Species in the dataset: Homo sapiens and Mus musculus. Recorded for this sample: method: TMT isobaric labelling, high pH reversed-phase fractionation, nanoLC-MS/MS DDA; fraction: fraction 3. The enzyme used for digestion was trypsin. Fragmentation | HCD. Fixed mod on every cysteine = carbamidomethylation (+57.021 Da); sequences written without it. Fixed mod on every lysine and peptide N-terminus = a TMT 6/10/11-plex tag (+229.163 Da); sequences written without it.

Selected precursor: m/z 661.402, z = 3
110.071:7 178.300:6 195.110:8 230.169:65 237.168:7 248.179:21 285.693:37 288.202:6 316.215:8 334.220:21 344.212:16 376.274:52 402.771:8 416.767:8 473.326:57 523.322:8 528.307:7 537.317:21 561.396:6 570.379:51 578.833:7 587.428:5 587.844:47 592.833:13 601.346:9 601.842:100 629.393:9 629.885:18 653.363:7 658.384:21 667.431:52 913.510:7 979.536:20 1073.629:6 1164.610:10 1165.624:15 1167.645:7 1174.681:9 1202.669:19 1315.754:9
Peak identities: 376.274 [y1 +K] | 473.326 [y2 +P] | 237.168 [y2++] | 570.379 [y3 +P] | 285.693 [y3++] | 667.431 [y4 +P] | 334.220 [y4++] | 587.428 [b1 +K] | 416.767 [b4++ +GTS] | 1073.629 [b7 +PGS] | 537.317 [b7++] | 1202.669 [b8 +E] | 601.842 [b8++] | 1315.754 [b9 +L] | 658.384 [b9++] | 592.833 [b8-H2O++] | 1174.681 [a8] | 195.110 [internal PP] | 230.169 [tag ion]
Suggested sequence: KGTSPGSELPPPK (99%)
Modifications: only the fixed ones | Monoisotopic mass: 1981.1817 Da | Explained intensity: 69% | Backbone bonds with an ion: 8 of 12 | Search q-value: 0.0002 | From protein: Protein PRRC2A (Prrc2a, Q7TSC1) | Position in protein: 375-387 | Observed mass: 1981.184 Da